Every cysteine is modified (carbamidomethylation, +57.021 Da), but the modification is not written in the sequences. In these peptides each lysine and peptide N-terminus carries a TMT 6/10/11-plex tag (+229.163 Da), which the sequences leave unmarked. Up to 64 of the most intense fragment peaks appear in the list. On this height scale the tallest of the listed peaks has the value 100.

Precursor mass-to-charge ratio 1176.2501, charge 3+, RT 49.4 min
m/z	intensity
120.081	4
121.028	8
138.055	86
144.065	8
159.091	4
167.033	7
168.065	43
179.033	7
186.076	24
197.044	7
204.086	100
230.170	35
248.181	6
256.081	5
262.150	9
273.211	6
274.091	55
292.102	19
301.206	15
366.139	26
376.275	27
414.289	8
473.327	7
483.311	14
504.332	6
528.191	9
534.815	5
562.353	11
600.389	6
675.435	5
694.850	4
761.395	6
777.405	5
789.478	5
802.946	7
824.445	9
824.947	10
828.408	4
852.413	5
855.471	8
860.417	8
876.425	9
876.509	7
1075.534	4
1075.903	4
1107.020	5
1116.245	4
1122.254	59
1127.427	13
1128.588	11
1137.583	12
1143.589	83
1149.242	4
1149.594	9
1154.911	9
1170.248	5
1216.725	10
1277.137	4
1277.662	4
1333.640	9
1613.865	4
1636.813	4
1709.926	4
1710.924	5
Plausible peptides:
1) ALS(ph)YDDNLERPM(ox)SPPPSDINISNLWK, very high
PTMs: phosphorylation on S3 and oxidation on M12; Monoisotopic mass: 3525.7257 Da; Mass error: +0.8 ppm; Share of listed intensity explained: 32%
Peak labels:
- y1, 376.28
- y2, 562.35
- y3, 675.44
- y4, 789.48
- y5, 876.51
- y8, 1216.73
- y13, 1709.93
- y13++, 855.47
- b1, 301.21
- b2, 414.29
- b3-H3PO4, 483.31
- b5-H3PO4, 761.40
- b6-H3PO4, 876.43
- b10-H3PO4++, 694.85
- b13-H3PO4++, 860.42
- b18-H3PO4++, 1107.02
- a1, 273.21
- precursor-H3PO4+++, 1143.59
- precursor-CH4SO+++, 1154.91
- precursor-H2O+++, 1170.25
- imm(W), 159.09
- tag ion, 230.17
- y13 isotope, 1710.92

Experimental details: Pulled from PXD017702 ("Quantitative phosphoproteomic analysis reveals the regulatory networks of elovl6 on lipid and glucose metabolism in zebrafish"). The sample under study is from Danio rerio. Liver lysis in 8 M urea, trypsin digestion, TMT labelling and pooling, high-pH reverse-phase fractionation into 6 fractions, IMAC phosphopeptide enrichment; nanoLC (EASY-nLC 1000) Q Exactive Plus DDA, HCD. Experimental condition: material: liver; extract: IMAC phosphopeptide enrichment; tmt mix: wild type and elovl6 knockout livers. The proteins underwent trypsin digestion. Fragmentation was carried out by HCD, with Q Exactive Plus as the instrument.